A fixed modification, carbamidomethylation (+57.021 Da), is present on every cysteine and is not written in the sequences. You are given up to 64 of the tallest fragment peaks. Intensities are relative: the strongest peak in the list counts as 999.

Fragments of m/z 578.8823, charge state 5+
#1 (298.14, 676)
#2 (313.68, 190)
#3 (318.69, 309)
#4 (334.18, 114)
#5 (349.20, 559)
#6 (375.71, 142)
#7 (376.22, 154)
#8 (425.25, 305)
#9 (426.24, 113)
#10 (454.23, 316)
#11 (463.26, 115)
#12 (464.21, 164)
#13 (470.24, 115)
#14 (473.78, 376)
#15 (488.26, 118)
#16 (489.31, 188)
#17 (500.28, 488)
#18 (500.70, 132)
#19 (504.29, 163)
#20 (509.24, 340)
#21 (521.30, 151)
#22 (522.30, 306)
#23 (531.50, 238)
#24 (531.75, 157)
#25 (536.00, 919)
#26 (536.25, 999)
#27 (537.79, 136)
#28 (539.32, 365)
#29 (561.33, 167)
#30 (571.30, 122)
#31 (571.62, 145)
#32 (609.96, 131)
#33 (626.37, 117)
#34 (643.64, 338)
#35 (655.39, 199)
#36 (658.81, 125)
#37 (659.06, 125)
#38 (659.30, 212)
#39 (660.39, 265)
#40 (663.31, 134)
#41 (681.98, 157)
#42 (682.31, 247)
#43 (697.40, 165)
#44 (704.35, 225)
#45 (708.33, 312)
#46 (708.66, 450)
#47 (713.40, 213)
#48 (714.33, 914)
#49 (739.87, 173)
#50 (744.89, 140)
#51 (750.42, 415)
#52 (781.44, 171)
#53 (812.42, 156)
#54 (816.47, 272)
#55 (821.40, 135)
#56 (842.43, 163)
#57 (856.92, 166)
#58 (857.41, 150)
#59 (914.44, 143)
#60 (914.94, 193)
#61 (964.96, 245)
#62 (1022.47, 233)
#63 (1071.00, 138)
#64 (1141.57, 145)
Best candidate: LKPEAPNPDTDAYAHESELDAHLQTK
Estimated confidence: confident
Other possibilities: none in contention
Formula: C125H192N34O45
Calculated mass: 2889.3781 Da
Mass error: -1.0 ppm
Share of listed intensity explained: 50%
Bond coverage: 17 of 25
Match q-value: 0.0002
Protein match: NADH-quinone oxidoreductase subunit D (nuoD, Q1D8S7)
Neutral mass: 2889.375 Da
Residues whose order the peaks leave open: L1-A5, H15-E16, S17-E18, Q24-K26
Matched peaks: 376.22 is y3 +QTK, 489.31 is y4 +L, 626.37 is y5 +H, 313.68 is y5(2+), 697.40 is y6 +A, 349.20 is y6(2+), 812.42 is y7 +D, 463.26 is y8(2+) +L, 571.30 is y10(2+) +SE, 704.35 is y12(2+) +HE, 739.87 is y13(2+) +A, 821.40 is y14(2+) +Y, 856.92 is y15(2+) +A, 571.62 is y15(3+), 914.44 is y16(2+) +D, 609.96 is y16(3+), 964.96 is y17(2+) +T, 643.64 is y17(3+), 1022.47 is y18(2+) +D, 681.98 is y18(3+), 1071.00 is y19(2+) +P, 714.33 is y19(3+), 539.32 is b5, 318.69 is b6(2+) +P, 750.42 is b7 +N, 375.71 is b7(2+), 522.30 is b5-NH3, 298.14 is internal PEA, 426.24 is internal KPEA, 509.24 is internal PEAPN, 682.31 is y18(3+) iso1, 914.94 is y16(2+) iso1

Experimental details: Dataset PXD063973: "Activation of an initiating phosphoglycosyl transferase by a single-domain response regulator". The sample was obtained from Myxococcus xanthus DK 1622. Sample conditions: strain: DK1622 background; material: cells. Cleaved with trypsin. Mass spectrometer Orbitrap Exploris 480, fragmentation HCD.